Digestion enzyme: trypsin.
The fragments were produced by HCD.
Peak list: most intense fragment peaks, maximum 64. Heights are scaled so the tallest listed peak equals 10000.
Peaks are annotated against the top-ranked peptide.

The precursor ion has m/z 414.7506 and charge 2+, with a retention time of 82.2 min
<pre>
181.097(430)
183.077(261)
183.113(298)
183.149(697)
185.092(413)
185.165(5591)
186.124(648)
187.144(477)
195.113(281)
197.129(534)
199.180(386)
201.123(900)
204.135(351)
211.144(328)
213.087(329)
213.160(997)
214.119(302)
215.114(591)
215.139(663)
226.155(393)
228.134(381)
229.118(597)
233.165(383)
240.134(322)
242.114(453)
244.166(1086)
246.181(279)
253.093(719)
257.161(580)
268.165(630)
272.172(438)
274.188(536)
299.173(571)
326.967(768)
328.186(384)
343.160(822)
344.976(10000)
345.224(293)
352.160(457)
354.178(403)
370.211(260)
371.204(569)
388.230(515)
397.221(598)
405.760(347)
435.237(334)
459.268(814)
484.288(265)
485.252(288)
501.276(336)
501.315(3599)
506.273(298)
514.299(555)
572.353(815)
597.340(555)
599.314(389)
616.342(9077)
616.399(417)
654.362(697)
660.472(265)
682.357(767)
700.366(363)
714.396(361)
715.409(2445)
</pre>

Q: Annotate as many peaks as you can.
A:
274.188 y2
388.230 y3
501.315 y4
616.342 y5
715.409 y6
213.160 b2
328.186 b3
257.161 y2-NH3
371.204 y3-NH3
484.288 y4-NH3
599.314 y5-NH3
185.165 a2
186.124 internal-NV-CO
201.123 internal-DL-CO
214.119 internal-NV
228.134 internal-LN
229.118 internal-DL
343.160 internal-DLN

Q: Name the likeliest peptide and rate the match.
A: LVDLNVR
How sure: very strong, 99%

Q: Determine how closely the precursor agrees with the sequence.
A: The calculated m/z equals 414.7505; accordingly, the error equals +0.2 ppm.

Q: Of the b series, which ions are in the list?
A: b2 and b3.

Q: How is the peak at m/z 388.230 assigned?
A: Identity of m/z 388.230: y3 - the last 3 residues (NVR), charge 1+.